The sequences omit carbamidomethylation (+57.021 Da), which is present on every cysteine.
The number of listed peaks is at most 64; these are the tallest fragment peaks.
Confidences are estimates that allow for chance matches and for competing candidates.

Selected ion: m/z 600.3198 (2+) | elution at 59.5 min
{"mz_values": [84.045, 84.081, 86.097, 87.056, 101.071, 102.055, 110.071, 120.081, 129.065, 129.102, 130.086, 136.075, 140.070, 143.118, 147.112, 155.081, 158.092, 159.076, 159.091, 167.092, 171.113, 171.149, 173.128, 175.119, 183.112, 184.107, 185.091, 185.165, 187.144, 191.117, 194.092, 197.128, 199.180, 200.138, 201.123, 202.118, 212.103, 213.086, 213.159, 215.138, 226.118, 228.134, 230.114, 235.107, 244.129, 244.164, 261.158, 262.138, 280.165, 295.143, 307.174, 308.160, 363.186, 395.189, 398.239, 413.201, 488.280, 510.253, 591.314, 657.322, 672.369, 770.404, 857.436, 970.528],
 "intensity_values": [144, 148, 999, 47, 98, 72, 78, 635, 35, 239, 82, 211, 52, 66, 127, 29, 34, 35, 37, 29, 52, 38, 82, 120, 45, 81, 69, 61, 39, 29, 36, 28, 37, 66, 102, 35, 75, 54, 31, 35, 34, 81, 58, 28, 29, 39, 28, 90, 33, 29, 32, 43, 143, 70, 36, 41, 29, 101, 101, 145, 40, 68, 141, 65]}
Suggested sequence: QTLSLFFTDK
Confidence in the match: almost certain
Calculated mass: 1198.6234 Da | Mass error: +1.4 ppm | Share of listed intensity explained: 70% | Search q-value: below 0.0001 | Protein: CAAX prenyl protease (PTTT1_LOCUS39970, A0A8J9SF67) | Location: 102-111 | Species: Phaeodactylum tricornutum | Precursor neutral mass: 1198.625 Da | Order not fixed by the main ion series: Q1-T2
Peak labels: [(84.045, "immonium Q-NH3"), (84.081, "immonium K-NH3"), (86.097, "immonium L/I"), (101.071, "a1"), (120.081, "immonium F"), (129.102, "y1-H2O"), (130.086, "y1-NH3"), (147.112, "y1"), (173.128, "internal-LS-CO"), (183.112, "internal-LS-H2O"), (187.144, "internal-TL-CO"), (197.128, "internal-TL-H2O"), (201.123, "internal-LS"), (202.118, "a2"), (212.103, "b2-H2O"), (213.086, "b2-NH3"), (215.138, "internal-TL"), (230.114, "b2"), (244.129, "y2-H2O"), (261.158, "internal-LF"), (262.138, "y2"), (295.143, "internal-FF"), (363.186, "y3"), (413.201, "b4-NH3"), (510.253, "y4"), (591.314, "prec-H2O^2"), (657.322, "y5"), (672.369, "b6-H2O"), (770.404, "y6"), (857.436, "y7"), (970.528, "y8")]

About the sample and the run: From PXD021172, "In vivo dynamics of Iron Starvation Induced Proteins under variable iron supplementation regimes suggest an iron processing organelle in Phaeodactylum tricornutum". The sample analysed here came from Phaeodactylum tricornutum. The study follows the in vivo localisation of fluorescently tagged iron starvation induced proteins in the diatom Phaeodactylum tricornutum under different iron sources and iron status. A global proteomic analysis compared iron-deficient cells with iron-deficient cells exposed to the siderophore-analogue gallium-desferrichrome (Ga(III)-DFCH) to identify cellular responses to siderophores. Experimental condition: material: cells. Digestion: trypsin. Instrument: Q Exactive Plus.